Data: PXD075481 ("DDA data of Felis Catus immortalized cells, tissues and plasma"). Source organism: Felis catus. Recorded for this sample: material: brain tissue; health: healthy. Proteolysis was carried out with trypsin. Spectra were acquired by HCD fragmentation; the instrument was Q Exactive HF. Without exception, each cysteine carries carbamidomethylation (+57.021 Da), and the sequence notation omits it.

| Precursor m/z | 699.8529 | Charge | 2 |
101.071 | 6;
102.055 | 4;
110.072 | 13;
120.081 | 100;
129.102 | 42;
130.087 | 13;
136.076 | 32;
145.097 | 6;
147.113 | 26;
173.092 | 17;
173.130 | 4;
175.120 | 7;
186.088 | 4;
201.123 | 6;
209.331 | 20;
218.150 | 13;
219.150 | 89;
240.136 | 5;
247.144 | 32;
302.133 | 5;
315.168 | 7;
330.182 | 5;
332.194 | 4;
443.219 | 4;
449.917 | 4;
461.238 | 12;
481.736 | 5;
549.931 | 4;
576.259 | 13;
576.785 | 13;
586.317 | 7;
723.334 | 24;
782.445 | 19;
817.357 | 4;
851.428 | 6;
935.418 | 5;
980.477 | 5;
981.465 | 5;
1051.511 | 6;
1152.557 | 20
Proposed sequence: FVTAEKFDENAK
Confidence in the match: 99%
Alternative assignments: -
Calculated mass: 1397.6827 Da
Mass error: +6.1 ppm
Explained intensity: 77%
Cleavages seen: 10 of 11
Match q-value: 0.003
Protein's organism: Felis catus
Observed mass: 1397.691 Da
Cleavage: one end was not made by the enzyme
Stretches of unproven order: F1-V2
Peaks accounted for: [(147.11, "y1+"), (218.15, "y2+"), (332.19, "y3+"), (461.24, "y4+"), (576.26, "y5+"), (723.33, "y6+"), (851.43, "y7+"), (980.48, "y8+"), (1051.51, "y9+"), (1152.56, "y10+"), (576.79, "y10++"), (247.14, "b2+"), (129.10, "y1-H2O+"), (130.09, "y1-NH3+"), (201.12, "y2-NH3+"), (315.17, "y3-NH3+"), (443.22, "y4-H2O+"), (481.74, "y8-H2O++"), (330.18, "b3-H2O+"), (219.15, "a2+"), (145.10, "internal-TA-CO"), (173.09, "internal-TA"), (186.09, "internal-NA"), (102.06, "immonium E"), (120.08, "immonium F")]